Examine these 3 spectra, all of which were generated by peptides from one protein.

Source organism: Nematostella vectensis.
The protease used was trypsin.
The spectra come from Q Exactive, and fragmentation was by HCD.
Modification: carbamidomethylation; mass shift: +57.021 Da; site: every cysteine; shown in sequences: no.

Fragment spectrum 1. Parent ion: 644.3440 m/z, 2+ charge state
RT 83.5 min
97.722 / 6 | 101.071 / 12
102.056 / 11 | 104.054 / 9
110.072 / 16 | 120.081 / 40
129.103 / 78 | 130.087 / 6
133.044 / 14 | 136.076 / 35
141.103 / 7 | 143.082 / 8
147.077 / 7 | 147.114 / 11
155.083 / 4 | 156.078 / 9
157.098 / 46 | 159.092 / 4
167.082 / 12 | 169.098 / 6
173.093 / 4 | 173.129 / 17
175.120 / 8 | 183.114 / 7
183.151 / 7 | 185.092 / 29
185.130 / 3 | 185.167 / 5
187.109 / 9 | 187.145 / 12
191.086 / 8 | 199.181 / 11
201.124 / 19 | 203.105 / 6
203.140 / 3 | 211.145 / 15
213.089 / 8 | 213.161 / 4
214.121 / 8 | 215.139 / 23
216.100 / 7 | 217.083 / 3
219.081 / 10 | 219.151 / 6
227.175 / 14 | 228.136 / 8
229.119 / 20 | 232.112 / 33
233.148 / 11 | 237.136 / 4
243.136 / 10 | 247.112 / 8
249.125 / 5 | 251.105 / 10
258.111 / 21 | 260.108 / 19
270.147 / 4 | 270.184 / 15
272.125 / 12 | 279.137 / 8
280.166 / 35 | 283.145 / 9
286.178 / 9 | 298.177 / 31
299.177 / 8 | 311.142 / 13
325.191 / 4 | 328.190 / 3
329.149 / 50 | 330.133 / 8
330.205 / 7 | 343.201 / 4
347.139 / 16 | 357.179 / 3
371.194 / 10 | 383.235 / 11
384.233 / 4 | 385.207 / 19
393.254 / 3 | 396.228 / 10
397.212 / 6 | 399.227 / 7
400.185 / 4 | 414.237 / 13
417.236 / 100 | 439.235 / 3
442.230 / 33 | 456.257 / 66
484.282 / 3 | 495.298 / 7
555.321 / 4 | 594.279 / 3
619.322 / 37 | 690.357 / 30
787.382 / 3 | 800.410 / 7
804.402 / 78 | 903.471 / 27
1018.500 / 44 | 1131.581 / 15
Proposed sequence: GVLDVNAYPRPS
ID confidence: confident, 99%
Fragment matches: y2 203.11, y4 456.26, y5 619.32, y6 690.36, y7 804.40, y8 903.47, y9 1018.50, y10 1131.58, b2 157.10, b3 270.18, b4 385.21, b5 484.28, y2-H2O 185.09, y4-NH3 439.24, y7-NH3 787.38, a2 129.10, internal VLD 328.19, internal DVN 329.15, internal DVNA 400.19, internal LDVN 442.23, immonium Y 136.08

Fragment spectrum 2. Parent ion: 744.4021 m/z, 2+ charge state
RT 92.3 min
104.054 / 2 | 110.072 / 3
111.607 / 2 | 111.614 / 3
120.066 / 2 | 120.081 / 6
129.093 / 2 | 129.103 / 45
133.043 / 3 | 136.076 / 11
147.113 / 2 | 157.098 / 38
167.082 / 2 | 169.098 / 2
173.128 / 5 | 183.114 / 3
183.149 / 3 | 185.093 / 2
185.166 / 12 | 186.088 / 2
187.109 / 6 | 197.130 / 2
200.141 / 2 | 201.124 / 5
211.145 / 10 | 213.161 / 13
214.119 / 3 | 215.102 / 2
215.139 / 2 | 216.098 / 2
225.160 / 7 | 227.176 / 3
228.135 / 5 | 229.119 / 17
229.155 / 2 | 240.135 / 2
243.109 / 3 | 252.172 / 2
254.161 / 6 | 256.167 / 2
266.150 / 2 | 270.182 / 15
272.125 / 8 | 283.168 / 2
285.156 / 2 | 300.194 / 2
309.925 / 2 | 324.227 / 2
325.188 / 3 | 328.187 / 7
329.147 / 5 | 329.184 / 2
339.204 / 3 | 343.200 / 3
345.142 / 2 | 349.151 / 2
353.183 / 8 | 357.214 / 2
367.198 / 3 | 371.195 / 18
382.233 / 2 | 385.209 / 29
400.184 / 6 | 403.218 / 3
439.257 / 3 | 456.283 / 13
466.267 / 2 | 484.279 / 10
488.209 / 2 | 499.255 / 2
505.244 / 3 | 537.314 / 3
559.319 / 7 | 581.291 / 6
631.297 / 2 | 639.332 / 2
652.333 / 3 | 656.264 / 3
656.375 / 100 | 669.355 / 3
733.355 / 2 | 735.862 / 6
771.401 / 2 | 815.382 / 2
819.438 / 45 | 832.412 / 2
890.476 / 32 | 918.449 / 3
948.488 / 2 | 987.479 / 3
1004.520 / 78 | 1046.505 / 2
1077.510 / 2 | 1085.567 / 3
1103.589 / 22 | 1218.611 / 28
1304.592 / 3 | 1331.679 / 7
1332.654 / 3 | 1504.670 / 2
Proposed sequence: GVLDVNAYPRPSVT
ID confidence: confident, 99%
Fragment matches: y1 120.07, y4 403.22, y5 559.32, y6 656.38, y7 819.44, y8 890.48, y9 1004.52, y10 1103.59, y11 1218.61, b2 157.10, b3 270.18, b4 385.21, b5 484.28, b7 669.36, b8 832.41, b10 1085.57, y2-H2O 201.12, y9-NH3 987.48, b3-H2O 252.17, b4-H2O 367.20, b5-H2O 466.27, b6-NH3 581.29, b7-NH3 652.33, a2 129.10, a4 357.21, a5 456.28, internal PS-H2O 167.08, internal SV-H2O 169.10, internal PS 185.09, internal VL-CO 185.17, internal NA 186.09, internal SV 187.11, internal VL 213.16, internal VN 214.12, internal DV 215.10, internal LD 229.12, internal PR 254.16, internal VNA 285.16, internal VLD 328.19, internal DVN 329.15, internal NAY 349.15, internal DVNA 400.18, internal PRPSV 537.31, immonium Y 136.08

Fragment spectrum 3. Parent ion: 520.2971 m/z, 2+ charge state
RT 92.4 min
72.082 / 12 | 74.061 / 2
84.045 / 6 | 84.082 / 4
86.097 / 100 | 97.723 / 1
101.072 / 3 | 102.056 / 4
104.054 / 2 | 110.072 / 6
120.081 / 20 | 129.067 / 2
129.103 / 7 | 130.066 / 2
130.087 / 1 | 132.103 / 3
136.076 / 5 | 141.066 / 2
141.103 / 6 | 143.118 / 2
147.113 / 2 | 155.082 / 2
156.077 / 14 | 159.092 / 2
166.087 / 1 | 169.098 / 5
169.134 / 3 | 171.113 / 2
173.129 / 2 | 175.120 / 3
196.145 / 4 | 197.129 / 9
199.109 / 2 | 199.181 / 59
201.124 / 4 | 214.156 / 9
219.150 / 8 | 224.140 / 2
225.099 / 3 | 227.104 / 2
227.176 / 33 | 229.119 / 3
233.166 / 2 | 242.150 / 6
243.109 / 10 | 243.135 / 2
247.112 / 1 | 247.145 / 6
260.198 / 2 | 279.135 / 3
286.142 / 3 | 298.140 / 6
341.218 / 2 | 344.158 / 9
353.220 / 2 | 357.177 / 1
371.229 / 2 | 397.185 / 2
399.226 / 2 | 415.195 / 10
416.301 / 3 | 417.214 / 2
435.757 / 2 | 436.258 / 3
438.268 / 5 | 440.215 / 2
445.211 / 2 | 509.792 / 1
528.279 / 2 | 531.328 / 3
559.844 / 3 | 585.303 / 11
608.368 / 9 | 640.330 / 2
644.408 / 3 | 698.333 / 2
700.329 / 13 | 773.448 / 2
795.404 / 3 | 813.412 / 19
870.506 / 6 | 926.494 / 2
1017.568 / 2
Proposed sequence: LLLDGIATSH
ID confidence: confident, 99%
Fragment matches: y1 156.08, y2 243.11, y3 344.16, y4 415.20, y5 528.28, y6 585.30, y7 700.33, y8 813.41, y9 926.49, b2 227.18, y2-H2O 225.10, y4-H2O 397.19, y8-H2O 795.40, a2 199.18, internal GI-CO 143.12, internal GI 171.11, internal LD-CO 201.12, internal LD 229.12, internal GIA 242.15, internal LDG 286.14, internal DGIA 357.18, internal LLDG 399.23, immonium T 74.06, immonium L/I 86.10, immonium H 110.07

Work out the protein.
Endophilin-B1 (NEMVEDRAFT_v1g169360, A7SDK8).

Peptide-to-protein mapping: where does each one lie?
LLLDGIATSH (211-220), GVLDVNAYPRPS (276-287), GVLDVNAYPRPSVT (276-289).

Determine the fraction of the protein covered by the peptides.
Of the 347 residues in the protein, the peptides cover 24, or 7%.